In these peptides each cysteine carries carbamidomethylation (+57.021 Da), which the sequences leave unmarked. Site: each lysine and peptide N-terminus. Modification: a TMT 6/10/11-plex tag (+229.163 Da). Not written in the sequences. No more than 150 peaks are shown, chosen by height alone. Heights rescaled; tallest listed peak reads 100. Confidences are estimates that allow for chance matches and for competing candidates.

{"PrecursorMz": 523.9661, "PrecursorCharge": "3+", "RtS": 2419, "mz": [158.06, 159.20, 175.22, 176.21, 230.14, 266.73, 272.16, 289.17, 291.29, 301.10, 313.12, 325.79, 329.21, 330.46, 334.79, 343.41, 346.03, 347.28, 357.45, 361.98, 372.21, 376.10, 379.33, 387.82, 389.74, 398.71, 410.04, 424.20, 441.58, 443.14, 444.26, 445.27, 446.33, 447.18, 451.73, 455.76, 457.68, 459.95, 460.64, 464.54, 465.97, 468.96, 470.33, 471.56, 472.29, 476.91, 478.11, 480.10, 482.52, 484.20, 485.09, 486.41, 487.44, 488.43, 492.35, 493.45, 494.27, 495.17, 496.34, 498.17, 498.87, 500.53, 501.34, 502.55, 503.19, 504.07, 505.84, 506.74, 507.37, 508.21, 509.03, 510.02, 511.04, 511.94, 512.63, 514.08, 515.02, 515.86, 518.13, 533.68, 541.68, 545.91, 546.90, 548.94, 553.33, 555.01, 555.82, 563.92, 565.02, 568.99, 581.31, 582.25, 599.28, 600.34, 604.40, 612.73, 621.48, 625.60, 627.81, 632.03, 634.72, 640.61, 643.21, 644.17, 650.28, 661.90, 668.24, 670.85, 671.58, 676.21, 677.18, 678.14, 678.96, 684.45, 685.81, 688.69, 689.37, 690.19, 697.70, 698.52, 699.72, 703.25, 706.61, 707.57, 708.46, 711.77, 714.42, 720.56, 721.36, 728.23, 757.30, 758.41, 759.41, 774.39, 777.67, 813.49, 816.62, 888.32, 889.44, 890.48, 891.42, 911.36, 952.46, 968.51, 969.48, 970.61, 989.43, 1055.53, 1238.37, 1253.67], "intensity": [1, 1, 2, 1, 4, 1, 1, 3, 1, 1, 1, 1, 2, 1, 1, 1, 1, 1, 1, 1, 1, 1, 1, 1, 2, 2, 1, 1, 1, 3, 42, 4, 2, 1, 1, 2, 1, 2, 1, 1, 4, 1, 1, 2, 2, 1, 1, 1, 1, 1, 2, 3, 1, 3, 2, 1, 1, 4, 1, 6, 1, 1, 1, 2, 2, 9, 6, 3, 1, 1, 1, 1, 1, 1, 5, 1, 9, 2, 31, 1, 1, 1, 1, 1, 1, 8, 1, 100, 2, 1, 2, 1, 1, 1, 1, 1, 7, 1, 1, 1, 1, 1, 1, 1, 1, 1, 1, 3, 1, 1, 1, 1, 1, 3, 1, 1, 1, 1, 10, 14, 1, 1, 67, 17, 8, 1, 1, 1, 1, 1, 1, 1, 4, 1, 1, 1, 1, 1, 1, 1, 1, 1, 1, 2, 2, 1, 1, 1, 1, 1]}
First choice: VDHSQNQKR
Conf.: 99%
Mods: only the fixed ones; Monoisotopic mass: 1568.8789 Da; Error: -1.5 ppm; Taxon: Rattus norvegicus; Measured neutral mass: 1568.876 Da; Order not shown by the fragments: S4-K8
Assigned peaks:
mz,ion
495.17,y6²⁺
563.92,y7²⁺ +H
621.48,y8²⁺ +D
329.21,b1 +V
444.26,b2 +D
581.31,b3 +H
698.52,b8²⁺
486.41,y6-H2O²⁺
555.01,y7-H2O²⁺
389.74,b5-H2O²⁺
518.13,prec-H2O³⁺
445.27,b2 isotope
582.25,b3 isotope

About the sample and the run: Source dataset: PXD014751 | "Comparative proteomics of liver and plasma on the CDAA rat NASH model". The analysed material came from Rattus norvegicus. Sample conditions: strain: Han Wistar (RjHan:WI); time: 12 weeks on diet; diet: CDAA and CSAA animals mixed in one TMT plex. Proteins were cut into peptides with trypsin. Fragmentation: CID; instrument: Orbitrap Fusion Lumos. Fragment masses are of low resolution, good to about 0.5 m/z.